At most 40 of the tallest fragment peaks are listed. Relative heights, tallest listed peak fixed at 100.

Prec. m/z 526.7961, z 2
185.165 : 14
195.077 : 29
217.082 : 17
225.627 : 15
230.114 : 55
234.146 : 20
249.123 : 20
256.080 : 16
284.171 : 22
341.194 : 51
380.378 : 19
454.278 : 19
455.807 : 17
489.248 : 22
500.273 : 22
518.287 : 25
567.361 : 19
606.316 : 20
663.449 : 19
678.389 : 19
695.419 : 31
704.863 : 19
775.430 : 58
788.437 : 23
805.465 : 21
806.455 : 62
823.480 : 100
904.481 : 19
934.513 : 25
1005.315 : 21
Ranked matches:
1) TQQQLIGHK (prob. 99%)
PTMs: none; Theoretical neutral mass: 1051.5774 Da; Bonds covered: 6 of 8; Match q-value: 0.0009; From protein: Ribosome biogenesis protein YTM1 (YTM1, Q12024); Residues: 367-375; Measured neutral mass: 1051.578 Da
Fragment matches:
823.480: y7
806.455: y7-NH3
230.114: b2
341.194: y3
695.419: y6
934.513: y8-NH3
518.287: precursor-NH3++
284.171: y2
678.389: y6-NH3
454.278: y4
567.361: y5

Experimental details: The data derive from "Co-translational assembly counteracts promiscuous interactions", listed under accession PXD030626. Species of origin: Saccharomyces cerevisiae. Conditions of this sample: material: affinity pull-down eluate. enzyme=trypsin. The mass spectrometer was Orbitrap Fusion Lumos. The software merged each recognised isotope cluster into one peak at charge 1.